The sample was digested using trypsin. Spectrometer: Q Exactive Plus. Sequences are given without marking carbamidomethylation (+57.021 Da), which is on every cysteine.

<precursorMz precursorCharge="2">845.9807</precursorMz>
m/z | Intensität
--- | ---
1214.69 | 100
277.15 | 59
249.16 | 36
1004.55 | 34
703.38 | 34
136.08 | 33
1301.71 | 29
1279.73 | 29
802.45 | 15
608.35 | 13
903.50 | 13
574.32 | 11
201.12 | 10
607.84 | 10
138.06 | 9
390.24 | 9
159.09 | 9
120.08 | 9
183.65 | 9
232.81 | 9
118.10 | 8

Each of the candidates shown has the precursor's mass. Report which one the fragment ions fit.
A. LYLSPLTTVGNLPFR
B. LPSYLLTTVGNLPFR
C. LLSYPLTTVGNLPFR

LYLSPLTTVGNLPFR, labeled A.

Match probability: 0.99
Interpreted peaks: 120.08 -> imm. F, 136.08 -> imm. Y, 201.12 -> LS internal, 249.16 -> a2, 277.15 -> b2, 390.24 -> b3, 574.32 -> b5, 607.84 -> y11++, 703.38 -> y6, 802.45 -> y7, 903.50 -> y8, 1004.55 -> y9, 1214.69 -> y11, 1301.71 -> y12